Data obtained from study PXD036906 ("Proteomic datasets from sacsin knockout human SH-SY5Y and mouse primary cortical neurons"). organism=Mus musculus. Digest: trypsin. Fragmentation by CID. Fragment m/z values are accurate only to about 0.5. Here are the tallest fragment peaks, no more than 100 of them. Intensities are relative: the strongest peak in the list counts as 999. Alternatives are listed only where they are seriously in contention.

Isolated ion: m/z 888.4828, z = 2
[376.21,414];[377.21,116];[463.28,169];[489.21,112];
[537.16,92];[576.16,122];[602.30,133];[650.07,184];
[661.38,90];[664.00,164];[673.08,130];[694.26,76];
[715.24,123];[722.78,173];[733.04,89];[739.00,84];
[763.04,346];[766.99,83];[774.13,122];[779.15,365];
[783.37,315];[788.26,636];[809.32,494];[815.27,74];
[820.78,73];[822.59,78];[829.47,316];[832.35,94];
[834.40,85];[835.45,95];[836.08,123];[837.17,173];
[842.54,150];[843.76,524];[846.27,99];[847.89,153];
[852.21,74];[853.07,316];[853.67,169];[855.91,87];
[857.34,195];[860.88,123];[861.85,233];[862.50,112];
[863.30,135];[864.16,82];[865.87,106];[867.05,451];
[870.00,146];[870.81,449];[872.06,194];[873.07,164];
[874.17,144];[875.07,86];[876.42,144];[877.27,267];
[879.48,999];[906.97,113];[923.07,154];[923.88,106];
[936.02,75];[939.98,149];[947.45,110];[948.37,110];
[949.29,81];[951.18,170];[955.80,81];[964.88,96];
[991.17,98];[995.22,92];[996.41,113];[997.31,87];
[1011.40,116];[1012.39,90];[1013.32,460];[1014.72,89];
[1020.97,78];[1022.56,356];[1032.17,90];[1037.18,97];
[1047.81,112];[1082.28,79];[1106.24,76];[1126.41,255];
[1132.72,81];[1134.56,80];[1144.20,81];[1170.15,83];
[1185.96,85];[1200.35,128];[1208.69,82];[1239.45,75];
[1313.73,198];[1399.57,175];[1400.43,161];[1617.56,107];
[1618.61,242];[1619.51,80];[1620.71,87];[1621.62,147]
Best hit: [TMT6plex]-FC[Carbamidomethyl]LIC[Carbamidomethyl]NYLSK[TMT6plex]
Reliability: 99%
Modified residues: a TMT 6/10/11-plex tag on the N-terminus, carbamidomethylation on C2, carbamidomethylation on C5 and a TMT 6/10/11-plex tag on K10 | Molecular formula: C75[13C]8H132N16[15N]2O20S2 | Theoretical neutral mass: 1774.9516 Da | Error: -0.3 ppm | Share of listed intensity explained: 23% | Backbone bonds with an ion: 9 of 9 | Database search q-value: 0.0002 | Source protein: Replication factor C subunit 5 (Rfc5, Q9D0F6) | Residues: 150-159 | Precursor neutral mass: 1774.951 Da | Order not fixed by the main ion series: none
Peak assignments: y1 376.21, y2 463.28, y3 576.16, y5 853.07, y6 1013.32, y7 1126.41, y8 1239.45, y9 1399.57, b2 537.16, b3 650.07, b4 763.04, b6 1037.18, b7 1200.35, prec-H2O²⁺ 879.48